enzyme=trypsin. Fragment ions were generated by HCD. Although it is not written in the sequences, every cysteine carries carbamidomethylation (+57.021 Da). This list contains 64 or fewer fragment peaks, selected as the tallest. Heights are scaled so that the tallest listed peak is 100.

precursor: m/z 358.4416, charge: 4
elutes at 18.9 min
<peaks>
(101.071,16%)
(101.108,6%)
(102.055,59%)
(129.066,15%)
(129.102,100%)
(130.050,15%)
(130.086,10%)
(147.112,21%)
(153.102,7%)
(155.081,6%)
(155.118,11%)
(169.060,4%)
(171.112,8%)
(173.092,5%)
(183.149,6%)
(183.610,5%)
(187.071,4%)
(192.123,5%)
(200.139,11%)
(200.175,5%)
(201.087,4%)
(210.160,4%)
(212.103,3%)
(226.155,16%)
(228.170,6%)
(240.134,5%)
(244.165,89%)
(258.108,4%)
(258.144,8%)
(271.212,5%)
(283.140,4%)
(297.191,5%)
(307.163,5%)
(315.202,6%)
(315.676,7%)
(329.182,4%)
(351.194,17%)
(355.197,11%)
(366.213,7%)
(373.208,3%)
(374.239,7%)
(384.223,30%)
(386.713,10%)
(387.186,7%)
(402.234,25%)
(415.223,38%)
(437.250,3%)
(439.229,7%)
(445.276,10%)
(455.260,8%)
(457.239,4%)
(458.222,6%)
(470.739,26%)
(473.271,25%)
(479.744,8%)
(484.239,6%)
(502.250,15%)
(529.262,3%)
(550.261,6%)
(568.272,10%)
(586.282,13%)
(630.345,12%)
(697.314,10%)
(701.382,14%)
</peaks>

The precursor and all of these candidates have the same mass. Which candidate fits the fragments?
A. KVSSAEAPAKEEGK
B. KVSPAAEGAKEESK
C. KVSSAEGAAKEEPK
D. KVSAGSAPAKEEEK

C, peptide KVSSAEGAAKEEPK.

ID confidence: very strong, 99%
Peak labels:
147.112 → y1 +K
244.165 → y2 +P
373.208 → y3 +E
502.250 → y4 +E
630.345 → y5 +K
315.676 → y5(2+)
701.382 → y6 +A
351.194 → y6(2+)
386.713 → y7(2+) +A
258.144 → y7(3+)
415.223 → y8(2+) +G
479.744 → y9(2+) +E
228.170 → b2 +KV
315.202 → b3 +S
402.234 → b4 +S
473.271 → b5 +A
129.102 → y1-H2O
130.086 → y1-NH3
226.155 → y2-H2O
355.197 → y3-H2O
484.239 → y4-H2O
307.163 → y5-NH3(2+)
470.739 → y9-H2O(2+)
550.261 → y11-NH3(2+)
210.160 → b2-H2O
297.191 → b3-H2O
384.223 → b4-H2O
455.260 → b5-H2O
101.108 → a1
200.175 → a2
374.239 → a4
445.276 → a5
101.071 → GA-CO internal
129.066 → GA internal
169.060 → EG-H2O internal
173.092 → AE-CO internal
187.071 → EG internal
200.139 → AK internal
201.087 → AE internal
258.108 → AEG internal
329.182 → AKE internal
387.186 → KEE internal
458.222 → AKEE internal
102.055 → immonium E